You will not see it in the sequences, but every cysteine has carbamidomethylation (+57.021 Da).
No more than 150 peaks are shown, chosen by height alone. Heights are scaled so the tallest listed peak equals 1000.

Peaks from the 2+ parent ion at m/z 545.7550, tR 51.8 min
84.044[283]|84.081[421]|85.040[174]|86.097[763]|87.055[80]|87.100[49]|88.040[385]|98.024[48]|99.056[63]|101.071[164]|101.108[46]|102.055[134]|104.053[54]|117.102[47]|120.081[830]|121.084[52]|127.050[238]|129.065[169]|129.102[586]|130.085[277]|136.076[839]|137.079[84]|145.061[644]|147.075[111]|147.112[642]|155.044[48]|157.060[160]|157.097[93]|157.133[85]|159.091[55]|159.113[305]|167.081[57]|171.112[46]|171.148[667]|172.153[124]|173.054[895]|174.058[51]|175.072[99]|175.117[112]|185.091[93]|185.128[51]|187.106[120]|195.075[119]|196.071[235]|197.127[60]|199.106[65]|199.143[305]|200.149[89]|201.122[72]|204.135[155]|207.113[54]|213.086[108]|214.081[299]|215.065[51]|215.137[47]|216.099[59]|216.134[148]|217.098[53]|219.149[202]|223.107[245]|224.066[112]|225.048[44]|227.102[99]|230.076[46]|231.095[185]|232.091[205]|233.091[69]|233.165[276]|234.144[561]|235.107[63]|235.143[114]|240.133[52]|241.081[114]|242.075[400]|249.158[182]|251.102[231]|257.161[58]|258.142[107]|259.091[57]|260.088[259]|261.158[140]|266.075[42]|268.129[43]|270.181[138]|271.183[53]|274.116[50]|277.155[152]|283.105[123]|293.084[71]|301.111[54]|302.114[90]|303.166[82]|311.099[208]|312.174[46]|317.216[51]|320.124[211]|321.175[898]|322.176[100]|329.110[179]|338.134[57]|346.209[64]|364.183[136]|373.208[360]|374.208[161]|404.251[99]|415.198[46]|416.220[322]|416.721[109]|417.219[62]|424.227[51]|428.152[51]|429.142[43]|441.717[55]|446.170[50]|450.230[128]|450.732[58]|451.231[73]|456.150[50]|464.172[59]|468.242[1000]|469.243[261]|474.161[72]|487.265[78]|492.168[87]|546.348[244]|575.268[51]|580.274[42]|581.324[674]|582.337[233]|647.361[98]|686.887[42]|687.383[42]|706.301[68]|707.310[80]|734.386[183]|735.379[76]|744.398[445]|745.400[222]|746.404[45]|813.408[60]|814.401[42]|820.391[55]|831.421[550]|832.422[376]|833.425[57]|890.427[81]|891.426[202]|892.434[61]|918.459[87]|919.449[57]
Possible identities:
1. DGSSYIFSSK, probability 99%
Modifications: none
Elemental formula: C48H71N11O18
Calculated mass: 1089.4979 Da
Mass error: -2.2 ppm
Intensity explained: 62%
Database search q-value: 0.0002
From protein: Cell wall protein CWP1 (CWP1, P28319)
Residues: 115-124
Species: Saccharomyces cerevisiae
Residues whose order the peaks leave open: D1-G2
Identified fragments: 468.242 is y4; 321.175 is y3; 173.054 is b2; 136.076 is immonium Y; 120.081 is immonium F; 86.097 is immonium L/I; 581.324 is y5; 145.061 is a2; 147.112 is y1; 129.102 is y1-H2O; 234.144 is y2; 831.421 is y7; 744.398 is y6; 84.081 is immonium K-NH3; 242.075 is b3-H2O; 88.040 is a1; 832.422 is y7 iso1; 416.220 is y7++; 130.085 is y1-NH3; 233.165 is internal IF-CO; 469.243 is y4 iso1; 260.088 is b3; 223.107 is internal SY-CO; 251.102 is internal SY; 745.400 is y6 iso1; 320.124 is internal SSY-H2O; 232.091 is a3; 249.158 is internal YI-CO; 329.110 is b4-H2O; 157.060 is internal SS-H2O; 277.155 is internal YI; 216.134 is y2-H2O; 261.158 is internal IF; 364.183 is y6-NH3++; 450.230 is y4-H2O; 147.075 is internal SS-CO; 416.721 is y7++ iso1; 322.176 is y3 iso1; 175.072 is internal SS; 492.168 is b5-H2O; 918.459 is y8; 137.079 is immonium Y iso1; 303.166 is y3-H2O; 451.231 is y4-H2O iso1; 233.091 is internal SY-H2O; 235.107 is internal FS; 417.219 is y7++ iso2; 813.408 is y7-H2O; 833.425 is y7 iso2; 338.134 is internal SSY; 207.113 is internal FS-CO; 217.098 is internal FS-H2O; 121.084 is immonium F iso1; 174.058 is b2 iso1; 87.100 is immonium L/I iso1; 155.044 is b2-H2O; 101.108 is immonium K; 746.404 is y6 iso2; 814.401 is y7-NH3

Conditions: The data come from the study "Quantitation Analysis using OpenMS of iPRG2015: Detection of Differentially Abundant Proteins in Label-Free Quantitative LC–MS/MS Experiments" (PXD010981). Sample origin: Saccharomyces cerevisiae. Experimental condition: strain: S288c (ATCC 204508); material: tryptic digest of whole cells with spiked-in protein digests; spike-in mixture: sample 1. Cleaved with trypsin. Fragmentation by HCD; spectra measured on Q Exactive.